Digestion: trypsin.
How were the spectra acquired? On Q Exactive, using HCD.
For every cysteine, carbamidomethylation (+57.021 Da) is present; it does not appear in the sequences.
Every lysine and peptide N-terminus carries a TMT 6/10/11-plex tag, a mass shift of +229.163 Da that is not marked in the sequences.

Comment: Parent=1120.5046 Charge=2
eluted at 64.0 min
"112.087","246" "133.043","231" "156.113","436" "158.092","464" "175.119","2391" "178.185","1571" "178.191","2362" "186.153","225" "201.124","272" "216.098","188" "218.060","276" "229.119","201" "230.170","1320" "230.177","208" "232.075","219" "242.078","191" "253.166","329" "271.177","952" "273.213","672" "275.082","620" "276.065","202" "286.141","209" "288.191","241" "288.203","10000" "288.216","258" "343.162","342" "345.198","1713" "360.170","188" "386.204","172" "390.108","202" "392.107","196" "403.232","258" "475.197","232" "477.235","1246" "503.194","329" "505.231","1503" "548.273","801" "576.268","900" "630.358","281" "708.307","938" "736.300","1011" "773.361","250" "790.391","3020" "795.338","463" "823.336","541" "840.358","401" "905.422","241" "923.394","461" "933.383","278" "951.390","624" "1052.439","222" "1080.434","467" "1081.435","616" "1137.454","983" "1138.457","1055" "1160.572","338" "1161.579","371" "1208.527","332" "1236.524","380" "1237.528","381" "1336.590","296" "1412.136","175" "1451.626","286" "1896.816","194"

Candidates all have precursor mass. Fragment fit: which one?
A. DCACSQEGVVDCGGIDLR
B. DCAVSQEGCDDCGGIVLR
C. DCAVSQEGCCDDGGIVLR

A - DCACSQEGVVDCGGIDLR. How many b and y ions does each candidate match? 16 for A, 6 for B and 6 for C.

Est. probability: 99%
Peak annotations: immonium R-NH3 112.087, immonium C(cam) 133.043, y1-NH3 158.092, y1 175.119, int ID-CO 201.124, int SQ 216.098, int CG 218.060, int ID 229.119, cleaved tag 230.170, int CA 232.075, y2-NH3 271.177, int CGG 275.082, int DC 276.065, int EGV 286.141, y2 288.203, int GGID 343.162, b1 345.198, y3-NH3 386.204, int DCGG 390.108, int CAC 392.107, y3 403.232, a2 477.235, b2 505.231, a3 548.273, b3 576.268, y6 630.358, a4 708.307, b4 736.300, y7-NH3 773.361, y7 790.391, a5 795.338, b5 823.336, y8 905.422, a6 923.394, b6-H2O 933.383, b6 951.390, a7 1052.439, b7 1080.434, b7 M+1 1081.435, b8 1137.454, b8 M+1 1138.457, y11 1160.572, y11 M+1 1161.579, a9 1208.527, b9 1236.524, b9 M+1 1237.528